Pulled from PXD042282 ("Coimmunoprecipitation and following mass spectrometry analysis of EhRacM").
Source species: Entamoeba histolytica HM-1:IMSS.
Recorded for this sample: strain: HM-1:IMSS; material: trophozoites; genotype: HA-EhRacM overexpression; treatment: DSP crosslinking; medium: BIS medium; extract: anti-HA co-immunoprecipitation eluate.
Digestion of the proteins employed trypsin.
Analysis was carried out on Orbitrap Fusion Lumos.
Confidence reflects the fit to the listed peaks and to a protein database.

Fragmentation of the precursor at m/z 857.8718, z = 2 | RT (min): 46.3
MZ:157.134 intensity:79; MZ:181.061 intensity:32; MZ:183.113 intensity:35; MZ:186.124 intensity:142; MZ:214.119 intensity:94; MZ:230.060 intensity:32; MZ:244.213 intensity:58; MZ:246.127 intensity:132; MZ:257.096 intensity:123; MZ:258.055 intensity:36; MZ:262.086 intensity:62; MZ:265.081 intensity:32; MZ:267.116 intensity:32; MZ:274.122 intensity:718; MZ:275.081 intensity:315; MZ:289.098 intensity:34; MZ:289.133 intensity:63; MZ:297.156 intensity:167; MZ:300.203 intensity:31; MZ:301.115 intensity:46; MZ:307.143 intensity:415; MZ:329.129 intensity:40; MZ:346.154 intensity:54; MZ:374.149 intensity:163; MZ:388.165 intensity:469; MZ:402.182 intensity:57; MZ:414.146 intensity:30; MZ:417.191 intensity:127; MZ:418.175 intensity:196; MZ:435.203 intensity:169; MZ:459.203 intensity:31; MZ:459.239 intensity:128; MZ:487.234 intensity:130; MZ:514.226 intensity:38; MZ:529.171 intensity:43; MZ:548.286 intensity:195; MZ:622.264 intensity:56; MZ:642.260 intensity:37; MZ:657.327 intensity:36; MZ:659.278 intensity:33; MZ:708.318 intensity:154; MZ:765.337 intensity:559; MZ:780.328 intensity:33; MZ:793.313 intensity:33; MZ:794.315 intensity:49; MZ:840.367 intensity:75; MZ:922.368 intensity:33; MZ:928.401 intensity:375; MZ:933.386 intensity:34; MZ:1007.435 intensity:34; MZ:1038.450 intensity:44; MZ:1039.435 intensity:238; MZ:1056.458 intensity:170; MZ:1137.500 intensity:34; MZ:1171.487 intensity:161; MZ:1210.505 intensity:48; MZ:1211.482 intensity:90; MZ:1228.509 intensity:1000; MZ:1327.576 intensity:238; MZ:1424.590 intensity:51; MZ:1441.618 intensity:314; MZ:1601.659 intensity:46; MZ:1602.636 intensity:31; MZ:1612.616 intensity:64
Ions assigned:
ion	m/z
y2+ +C[Carbamidomethyl]K	307.143
y3+ +Q	435.203
y4+ +L	548.286
y5+ +C[Carbamidomethyl]	708.318
y6+ +G	765.337
y7+ +Y	928.401
y8+ +Q	1056.458
y9+ +D	1171.487
y10+ +G	1228.509
y11+ +V	1327.576
y12+ +N	1441.618
y13+ +C[Carbamidomethyl]	1601.659
b2+ +IC[Carbamidomethyl]	274.122
b3+ +N	388.165
b4+ +V	487.234
b6+ +GD	659.278
b9+ +QYG	1007.435
y2-H2O+	289.133
y3-H2O+	417.191
y3-NH3+	418.175
y8-NH3+	1039.435
y10-H2O+	1210.505
y10-NH3+	1211.482
y12-NH3+	1424.590
b6-NH3+	642.260
b8-NH3+	933.386
a2+	246.127
a4+	459.239
internal NV-CO	186.124
internal NV	214.119
internal C[Carbamidomethyl]N	275.081
internal QC[Carbamidomethyl]	289.098
internal GDQ	301.115
internal C[Carbamidomethyl]NV	374.149
internal C[Carbamidomethyl]LQ	402.182
internal GC[Carbamidomethyl]LQ	459.203
Candidates, best first:
  IC[Carbamidomethyl]NVGDQYGC[Carbamidomethyl]LQC[Carbamidomethyl]K: confident, 99%
PTMs: carbamidomethylation on C2, carbamidomethylation on C10 and carbamidomethylation on C13
Elemental formula: C69H111N21O24S3
Matched intensity: 84%
Backbone bonds with an ion: 12 of 13
Protein: Tyrosine kinase, putative (EHI_138750, C4M4I1)
Location: 326-339
Protein's organism: Entamoeba histolytica
Stretches of unproven order: C13-K14